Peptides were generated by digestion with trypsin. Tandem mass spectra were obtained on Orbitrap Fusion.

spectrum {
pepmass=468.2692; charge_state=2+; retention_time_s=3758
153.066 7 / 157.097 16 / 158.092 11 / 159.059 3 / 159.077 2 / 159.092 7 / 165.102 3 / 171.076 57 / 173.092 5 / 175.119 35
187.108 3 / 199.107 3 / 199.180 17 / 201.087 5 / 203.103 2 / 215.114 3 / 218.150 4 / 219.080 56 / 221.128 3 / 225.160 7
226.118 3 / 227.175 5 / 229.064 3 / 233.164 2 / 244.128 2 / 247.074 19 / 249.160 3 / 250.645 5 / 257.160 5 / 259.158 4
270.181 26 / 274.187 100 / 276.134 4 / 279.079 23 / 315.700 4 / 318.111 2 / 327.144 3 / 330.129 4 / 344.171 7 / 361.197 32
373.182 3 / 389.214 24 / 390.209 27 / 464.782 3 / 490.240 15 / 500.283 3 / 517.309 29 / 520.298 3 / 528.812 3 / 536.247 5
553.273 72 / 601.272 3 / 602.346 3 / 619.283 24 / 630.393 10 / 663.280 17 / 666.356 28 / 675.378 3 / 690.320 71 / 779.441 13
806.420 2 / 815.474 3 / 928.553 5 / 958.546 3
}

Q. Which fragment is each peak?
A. y1 (175.12); y4 (390.21); y5 (553.27); y6 (666.36); y7 (779.44); b2 (157.10); b3 (270.18); y1-NH3 (158.09); y2-NH3 (215.11); y4-NH3 (373.18); y5-NH3 (536.25)

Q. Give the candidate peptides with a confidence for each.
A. GVLIYGTGR 99%
Likely also present: DMAEEWR, 2+, precursor 468.70. Ions: b2 (247.07); b3 (318.11); y2 (361.20); y3 (490.24); y4 (619.28); y5 (690.32)